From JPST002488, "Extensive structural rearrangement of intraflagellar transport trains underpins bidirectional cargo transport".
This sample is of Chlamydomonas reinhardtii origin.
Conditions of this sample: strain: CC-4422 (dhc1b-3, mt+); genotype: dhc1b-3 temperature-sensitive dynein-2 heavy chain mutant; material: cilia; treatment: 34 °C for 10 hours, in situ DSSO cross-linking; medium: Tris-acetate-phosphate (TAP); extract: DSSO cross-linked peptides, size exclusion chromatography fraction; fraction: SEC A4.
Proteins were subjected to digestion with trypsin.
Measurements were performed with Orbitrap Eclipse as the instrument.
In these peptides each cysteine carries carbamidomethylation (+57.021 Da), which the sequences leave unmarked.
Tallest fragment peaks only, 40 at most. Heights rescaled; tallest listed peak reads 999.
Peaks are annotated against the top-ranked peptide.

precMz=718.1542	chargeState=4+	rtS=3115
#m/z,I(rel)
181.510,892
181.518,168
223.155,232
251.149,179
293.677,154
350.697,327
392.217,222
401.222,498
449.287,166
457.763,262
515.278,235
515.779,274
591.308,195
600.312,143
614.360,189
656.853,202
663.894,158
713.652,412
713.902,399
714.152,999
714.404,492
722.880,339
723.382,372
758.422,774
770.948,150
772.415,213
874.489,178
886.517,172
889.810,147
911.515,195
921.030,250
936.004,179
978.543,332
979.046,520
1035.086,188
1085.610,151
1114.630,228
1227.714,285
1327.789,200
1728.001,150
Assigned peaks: precursor-NH3++++ M+1 714.152 | y6 758.422 | y17++ M+1 979.046 | b7++ 401.222 | precursor-NH3++++ M+2 714.404 | precursor-H2O++++ 713.652 | precursor-NH3++++ 713.902 | b13++ M+1 723.382 | b13++ 722.880 | y17++ 978.543 | b6++ 350.697 | y10 1227.714 | b9++ M+1 515.779 | b8++ 457.763 | y16++ 921.030 | b9++ 515.278 | a2 223.155 | y9 1114.630 | b7-H2O++ 392.217 | b14++ 772.415 | b12-H2O++ 656.853 | y24+++ 911.515 | y10++ 614.360 | y18++ 1035.086 | b17++ 936.004 | b2 251.149 | y7 886.517 | b4 449.287 | y11++ 663.894 | b5++ 293.677 | y19++ 1085.610 | b11-H2O++ 600.312
Candidate peptides:
* HLVVHNTLDTSLNVVLDLKPLEMLR [0.99]
Modified residues: none
Molecular formula: C128H217N35O37S
Calculated monoisotopic mass: 2868.5895 Da
Precursor mass error: -0.6 ppm
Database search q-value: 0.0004
Source protein: Calponin-homology (CH) domain-containing protein (CHLRE_17g704300v5, A0A2K3CP55)
Order taken from the database: T10-N13, P20-R25